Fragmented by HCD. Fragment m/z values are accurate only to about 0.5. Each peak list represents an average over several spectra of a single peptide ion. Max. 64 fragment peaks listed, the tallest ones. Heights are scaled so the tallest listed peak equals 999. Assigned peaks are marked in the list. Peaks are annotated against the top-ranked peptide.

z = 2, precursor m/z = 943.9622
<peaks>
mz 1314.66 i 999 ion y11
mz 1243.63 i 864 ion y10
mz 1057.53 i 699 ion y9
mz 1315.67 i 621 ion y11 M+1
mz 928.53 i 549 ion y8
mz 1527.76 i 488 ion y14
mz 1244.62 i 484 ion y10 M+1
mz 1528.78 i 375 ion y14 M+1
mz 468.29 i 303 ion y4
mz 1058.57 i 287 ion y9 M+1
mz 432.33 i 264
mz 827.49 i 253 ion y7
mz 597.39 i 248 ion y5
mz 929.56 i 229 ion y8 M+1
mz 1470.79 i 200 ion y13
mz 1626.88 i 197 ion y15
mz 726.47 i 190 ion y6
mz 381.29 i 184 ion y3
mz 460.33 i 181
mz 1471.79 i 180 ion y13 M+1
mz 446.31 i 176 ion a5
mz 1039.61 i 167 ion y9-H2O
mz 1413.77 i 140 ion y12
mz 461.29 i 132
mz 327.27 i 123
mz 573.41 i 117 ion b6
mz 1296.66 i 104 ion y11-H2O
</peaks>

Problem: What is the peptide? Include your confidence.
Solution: IFVGGVAWETTEESFSK
ID confidence: firm

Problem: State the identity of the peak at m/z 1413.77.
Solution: m/z 1413.77 corresponds to y12, i.e. the last 12 residues (VAWETTEESFSK), charge 1+.